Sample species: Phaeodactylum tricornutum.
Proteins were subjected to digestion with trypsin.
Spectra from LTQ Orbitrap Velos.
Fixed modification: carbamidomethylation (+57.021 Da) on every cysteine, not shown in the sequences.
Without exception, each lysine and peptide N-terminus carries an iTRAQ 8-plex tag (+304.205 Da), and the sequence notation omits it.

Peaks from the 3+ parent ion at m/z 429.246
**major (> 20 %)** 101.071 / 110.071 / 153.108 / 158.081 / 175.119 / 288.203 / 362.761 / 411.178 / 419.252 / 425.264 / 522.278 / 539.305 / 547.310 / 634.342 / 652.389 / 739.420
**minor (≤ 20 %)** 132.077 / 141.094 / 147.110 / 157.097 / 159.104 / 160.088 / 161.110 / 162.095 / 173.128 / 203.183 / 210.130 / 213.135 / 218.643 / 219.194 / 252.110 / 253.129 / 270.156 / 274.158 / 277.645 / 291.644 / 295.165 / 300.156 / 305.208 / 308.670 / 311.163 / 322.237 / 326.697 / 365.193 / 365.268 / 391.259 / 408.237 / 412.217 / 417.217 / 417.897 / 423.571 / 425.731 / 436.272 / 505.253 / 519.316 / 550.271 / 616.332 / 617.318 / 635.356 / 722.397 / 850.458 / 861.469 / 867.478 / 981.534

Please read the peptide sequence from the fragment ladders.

For the precursor at m/z 429.246 in charge state 3+, the neutral mass is 1284.716 Da.

For the y series, read from the C-terminus and start from water plus a proton (19.018):
y1 175.119: +156.101 = R
y2 288.203: +113.084 = L/I
y3 425.264: +137.061 = H
y4 539.305: +114.041 = N
y5 652.389: +113.084 = L/I
y6 739.420: +87.031 = S
y7 867.478: +128.058 = Q
MH+ exceeds the last y ion by 418.25, corresponding to N with the terminal +304.21

The b ladder begins at 1.007 (a proton) and is read from the N-terminus:
b1 419.252: +418.245 = N with the terminal +304.21
b2 547.310: +128.058 = Q
b3 634.342: +87.032 = S
b5 861.469: +227.127 = a gap consistent with A + R, or L/I + N, or Q + V
From the last b ion to the whole peptide (MH+, less water): 406.24 = an unassigned stretch

The matching sequence is NQSLNHLR, which has a calculated mass of 1284.721 Da. These steps cannot tell L from I.

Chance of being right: 0.99
Fragment annotation:
175.12 → y1
288.20 → y2
425.26 → y3
213.14 → y3^2+
539.31 → y4
270.16 → y4^2+
652.39 → y5
326.70 → y5^2+
739.42 → y6
867.48 → y7
419.25 → b1
547.31 → b2
634.34 → b3
861.47 → b5
408.24 → y3-17
522.28 → y4-17
635.36 → y5-17
722.40 → y6-17
850.46 → y7-17
425.73 → y7-17^2+
616.33 → b3-18
617.32 → b3-17
391.26 → a1
519.32 → a2
423.57 → parent-17^3+
252.11 → int. NH
365.19 → int. LNH
101.07 → immonium Q
110.07 → immonium H